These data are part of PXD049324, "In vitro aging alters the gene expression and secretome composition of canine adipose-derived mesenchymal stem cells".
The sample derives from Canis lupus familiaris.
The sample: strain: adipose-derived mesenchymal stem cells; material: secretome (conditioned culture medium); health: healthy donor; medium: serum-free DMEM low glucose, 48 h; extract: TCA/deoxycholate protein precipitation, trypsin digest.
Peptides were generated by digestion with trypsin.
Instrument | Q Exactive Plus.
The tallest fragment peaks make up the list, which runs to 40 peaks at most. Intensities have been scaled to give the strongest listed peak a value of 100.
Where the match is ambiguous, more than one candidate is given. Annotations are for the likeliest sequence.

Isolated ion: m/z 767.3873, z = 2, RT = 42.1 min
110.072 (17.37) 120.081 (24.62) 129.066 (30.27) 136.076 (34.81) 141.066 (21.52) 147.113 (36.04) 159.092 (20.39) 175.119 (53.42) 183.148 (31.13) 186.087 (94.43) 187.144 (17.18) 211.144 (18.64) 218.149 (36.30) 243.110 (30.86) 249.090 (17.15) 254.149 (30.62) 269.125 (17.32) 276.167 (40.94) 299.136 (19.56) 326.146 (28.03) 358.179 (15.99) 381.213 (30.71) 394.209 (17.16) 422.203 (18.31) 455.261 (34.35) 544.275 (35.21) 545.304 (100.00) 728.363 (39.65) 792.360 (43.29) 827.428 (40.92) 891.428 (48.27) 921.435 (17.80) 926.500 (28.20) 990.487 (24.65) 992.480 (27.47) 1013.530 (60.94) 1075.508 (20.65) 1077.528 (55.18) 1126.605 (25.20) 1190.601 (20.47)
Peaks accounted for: 147.113 is y1; 218.149 is y2; 381.213 is y3; 792.360 is y6; 891.428 is y7; 1077.528 is y9; 1190.601 is y10; 186.087 is b2; 243.110 is b3; 544.275 is b6; 990.487 is b10; 728.363 is y6-CH4SO; 827.428 is y7-CH4SO; 926.500 is y8-CH4SO; 1013.530 is y9-CH4SO; 326.146 is b4-H2O; 136.076 is immonium Y
What it could be: {"GQGTLSVVTM(+15.99)YYAK": "secure"}
Modifications: oxidation on M10
Molecular formula: C68H108N16O22S
Calculated mass: 1532.7545 Da
Precursor mass error: +3.6 ppm
Explained intensity: 52%
Cleavages seen: 11 of 13
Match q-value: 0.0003
Measured neutral mass: 1532.760 Da